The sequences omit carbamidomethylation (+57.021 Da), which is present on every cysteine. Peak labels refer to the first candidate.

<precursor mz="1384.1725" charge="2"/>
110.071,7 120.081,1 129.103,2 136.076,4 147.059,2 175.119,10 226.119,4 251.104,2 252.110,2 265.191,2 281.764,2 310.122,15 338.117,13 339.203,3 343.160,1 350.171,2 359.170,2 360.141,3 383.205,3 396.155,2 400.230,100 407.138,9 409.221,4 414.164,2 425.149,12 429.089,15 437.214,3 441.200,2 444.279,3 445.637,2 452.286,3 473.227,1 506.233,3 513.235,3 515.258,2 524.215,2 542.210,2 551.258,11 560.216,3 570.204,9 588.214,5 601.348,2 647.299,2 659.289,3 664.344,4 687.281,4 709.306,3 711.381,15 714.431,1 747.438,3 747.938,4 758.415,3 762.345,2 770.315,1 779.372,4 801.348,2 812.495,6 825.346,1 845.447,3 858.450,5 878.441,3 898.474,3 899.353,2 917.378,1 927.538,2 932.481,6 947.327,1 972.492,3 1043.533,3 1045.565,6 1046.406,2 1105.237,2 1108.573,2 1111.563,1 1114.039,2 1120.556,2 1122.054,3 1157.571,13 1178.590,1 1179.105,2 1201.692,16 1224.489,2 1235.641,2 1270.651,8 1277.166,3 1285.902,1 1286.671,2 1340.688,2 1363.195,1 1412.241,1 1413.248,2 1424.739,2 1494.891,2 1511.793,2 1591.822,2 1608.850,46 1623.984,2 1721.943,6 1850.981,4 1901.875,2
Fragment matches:
175.119,y_1
400.230,y_3
515.258,y_4
711.381,y_6
858.450,y_7
972.492,y_8
1043.533,y_9
1157.571,y_10
1270.651,y_11
1511.793,y_13
1608.850,y_14
1721.943,y_15
1850.981,y_16
338.117,b_2
425.149,b_3
588.214,b_4
687.281,b_5
917.378,b_7
1046.406,b_8
383.205,y_3-NH3
1591.822,y_14-NH3
407.138,b_3-H2O
570.204,b_4-H2O
770.315,b_6-H2O
899.353,b_7-H2O
147.059,a_1
310.122,a_2
560.216,a_4
659.289,a_5
226.119,int PQ
251.104,int YS
339.203,int LPQ
350.171,int SYV
359.170,int NFP
360.141,int TEE
396.155,int YSY-H2O
414.164,int YSY
452.286,int LPQL
473.227,int TEEL
513.235,int YSYV
120.081,immonium F
136.076,immonium Y
Ranked matches: {"(carb)-MYSYVTEELPQLINANFPVDPQR": "99%"}
Modifications: carbamylation on the N-terminus; Chemical formula: C124H187N31O39S; Intensity explained: 65%; Backbone bonds with an ion: 17 of 22; Residues the ladder does not order: M1-Y2, T6-E7, Q11-L12, P18-V19, P21-Q22

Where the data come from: Organism of origin: Homo sapiens. Experimental condition: clinical group: histologically normal; time: adult; material: adrenal gland; extract: SDS-PAGE gel protein fractionation; method: gel fractionation, LTQ Orbitrap Velos; fraction: 12. enzyme=trypsin. MS2 fragmentation method: HCD.